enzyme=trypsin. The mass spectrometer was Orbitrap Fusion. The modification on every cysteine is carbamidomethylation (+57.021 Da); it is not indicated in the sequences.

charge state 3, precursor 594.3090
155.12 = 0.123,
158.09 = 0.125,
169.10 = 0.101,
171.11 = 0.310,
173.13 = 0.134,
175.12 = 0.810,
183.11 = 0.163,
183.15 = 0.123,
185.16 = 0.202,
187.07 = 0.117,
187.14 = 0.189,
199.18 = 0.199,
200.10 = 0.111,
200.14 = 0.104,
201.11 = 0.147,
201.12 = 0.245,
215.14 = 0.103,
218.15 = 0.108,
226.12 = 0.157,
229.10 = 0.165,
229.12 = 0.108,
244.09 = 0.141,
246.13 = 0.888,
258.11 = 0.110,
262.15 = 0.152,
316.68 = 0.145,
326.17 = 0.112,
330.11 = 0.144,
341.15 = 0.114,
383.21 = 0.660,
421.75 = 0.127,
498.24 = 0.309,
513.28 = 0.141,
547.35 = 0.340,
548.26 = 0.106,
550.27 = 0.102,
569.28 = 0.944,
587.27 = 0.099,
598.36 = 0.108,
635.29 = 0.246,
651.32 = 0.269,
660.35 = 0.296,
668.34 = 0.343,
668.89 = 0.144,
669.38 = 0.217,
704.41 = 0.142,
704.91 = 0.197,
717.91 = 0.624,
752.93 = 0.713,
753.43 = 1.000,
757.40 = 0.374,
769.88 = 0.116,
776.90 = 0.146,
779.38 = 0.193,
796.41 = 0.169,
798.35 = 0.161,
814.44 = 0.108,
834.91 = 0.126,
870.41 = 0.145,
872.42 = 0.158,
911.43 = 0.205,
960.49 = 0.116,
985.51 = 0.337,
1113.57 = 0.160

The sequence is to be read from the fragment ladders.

With a charge of 3+, the precursor at m/z 594.3090 amounts to 1779.905 Da as a neutral molecule.

y ions: C-terminus first, starting mass water plus a proton (19.018):
y1 175.12: +156.10 = R
y3 383.21: +208.09 = a gap that fits A + H (order open)
y4 498.24: +115.03 = D
y5 569.28: +71.04 = A
y6 668.34: +99.06 = V
y7 796.41: +128.07 = Q
y8 911.43: +115.02 = D
Remaining mass between the last y ion and MH+: 869.48 = an unread stretch

b-ion ladder, read starting at the N-terminus, from a single proton (1.007):
b2 229.12: +228.11 = a gap that fits D + L/I, or E + V, or M + P (order open)
b4 513.28: +284.16 = a gap that fits Q + R (order open)
b5 660.35: +147.07 = F
b6 757.40: +97.05 = P
b8 985.51: +228.11 = a gap that fits D + L/I, or E + V, or M + P (order open)
b9 1113.57: +128.06 = Q

Joining the ladders at b 757.40 and y 911.43: 113.09 = L/I

Reading, N- to C-terminus: [228.11][284.16]FPLDQVAD[208.09]R (unresolved stretches are given as masses). Leu and Ile weigh the same, so both are written L.

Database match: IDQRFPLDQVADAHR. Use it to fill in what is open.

ID weighs 228.111, for the gap of 228.11.
QR weighs 284.160, for the gap of 284.16.
AH weighs 208.096, for the gap of 208.09.
Total: 1779.902 Da calculated, 1779.905 Da from the precursor.

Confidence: 99%
Fragment matches:
y1	175.12
y3	383.21
y4	498.24
y5	569.28
y6	668.34
y7	796.41
y8	911.43
y13(2+)	776.90
b2	229.12
b4	513.28
b5	660.35
b6	757.40
b8	985.51
b9	1113.57
y1-NH3	158.09
y6-NH3	651.32
y7-NH3	779.38
a2	201.12
ADA internal	258.11
PLD internal	326.17